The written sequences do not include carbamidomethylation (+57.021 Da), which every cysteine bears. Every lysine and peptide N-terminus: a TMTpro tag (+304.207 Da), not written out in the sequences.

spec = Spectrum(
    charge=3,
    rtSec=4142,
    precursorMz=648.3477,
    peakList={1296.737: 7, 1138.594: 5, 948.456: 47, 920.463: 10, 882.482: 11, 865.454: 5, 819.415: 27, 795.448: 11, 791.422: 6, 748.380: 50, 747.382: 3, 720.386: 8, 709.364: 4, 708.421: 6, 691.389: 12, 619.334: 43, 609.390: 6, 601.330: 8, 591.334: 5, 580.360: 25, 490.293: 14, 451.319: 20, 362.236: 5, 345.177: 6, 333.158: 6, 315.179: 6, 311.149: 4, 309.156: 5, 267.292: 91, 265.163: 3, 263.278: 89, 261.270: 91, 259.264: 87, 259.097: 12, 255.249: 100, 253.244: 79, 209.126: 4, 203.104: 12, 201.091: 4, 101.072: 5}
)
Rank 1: GQEEAELSSQEK (confidence 0.99)
Molecular formula: C69[13C]14H137N17[15N]4O31; Mass error: +3.7 ppm; Backbone bonds with an ion: 11 of 11; Order not fixed by the main ion series: none
What each peak is: 101.072 -> imm(Q), 362.236 -> b1, 451.319 -> y1, 490.293 -> b2, 580.360 -> y2, 591.334 -> a3, 601.330 -> b3-18, 619.334 -> b3, 691.389 -> y3-17, 708.421 -> y3, 720.386 -> a4, 748.380 -> b4, 791.422 -> a5, 795.448 -> y4, 819.415 -> b5, 865.454 -> y5-17, 882.482 -> y5, 920.463 -> a6, 948.456 -> b6

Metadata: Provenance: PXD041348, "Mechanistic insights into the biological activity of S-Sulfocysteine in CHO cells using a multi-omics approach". Species of origin: Cricetulus griseus. Conditions of this sample: run type: fraction series; strain: CHO-K1 GS; material: cells; extract: tryptic peptides, high pH reversed-phase fraction; fraction: fraction 1. The proteins had been digested by trypsin. Measurements were performed with timsTOF Pro as the instrument.